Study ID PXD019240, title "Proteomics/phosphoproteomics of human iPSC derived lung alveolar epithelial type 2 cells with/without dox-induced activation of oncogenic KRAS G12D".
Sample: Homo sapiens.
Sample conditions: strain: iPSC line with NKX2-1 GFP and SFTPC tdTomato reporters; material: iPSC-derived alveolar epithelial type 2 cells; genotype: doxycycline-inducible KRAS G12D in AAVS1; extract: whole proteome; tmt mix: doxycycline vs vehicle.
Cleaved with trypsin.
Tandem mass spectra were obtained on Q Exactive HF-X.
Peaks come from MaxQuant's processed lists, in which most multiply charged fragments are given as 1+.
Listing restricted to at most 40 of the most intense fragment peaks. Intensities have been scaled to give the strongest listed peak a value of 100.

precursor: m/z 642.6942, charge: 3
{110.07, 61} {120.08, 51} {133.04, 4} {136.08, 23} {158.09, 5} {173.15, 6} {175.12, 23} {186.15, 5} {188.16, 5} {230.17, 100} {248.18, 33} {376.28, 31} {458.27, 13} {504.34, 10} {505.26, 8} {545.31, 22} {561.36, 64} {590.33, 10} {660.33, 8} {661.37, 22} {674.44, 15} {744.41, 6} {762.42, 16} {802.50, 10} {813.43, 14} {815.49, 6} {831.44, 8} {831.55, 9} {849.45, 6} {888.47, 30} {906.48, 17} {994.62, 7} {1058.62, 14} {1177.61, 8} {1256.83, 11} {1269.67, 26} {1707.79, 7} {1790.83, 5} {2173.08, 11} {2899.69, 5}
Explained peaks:
* 120.08 = imm. F
* 230.17 = intact tag
* 376.28 = y1
* 504.34 = y2
* 561.36 = y3
* 590.33 = b4
* 661.37 = b5
* 674.44 = y4
* 744.41 = b6-H2O
* 762.42 = b6
* 802.50 = y6
* 831.44 = b7-H2O
* 849.45 = b7
* 888.47 = b8-H2O
* 906.48 = b8
Likeliest peptide: (tmt)-ATSTATSGFAGAIGQK(tmt) 99%
Mods: a TMT 6/10/11-plex tag on the N-terminus and a TMT 6/10/11-plex tag on K16; Theoretical neutral mass: 1925.0624 Da; Backbone bonds with an ion: 10 of 15; Source protein: Peroxisomal multifunctional enzyme type 2 (HSD17B4, P51659); Measured neutral mass: 1925.061 Da; Order not shown by the fragments: A1-T4, F9-A10, G11-A12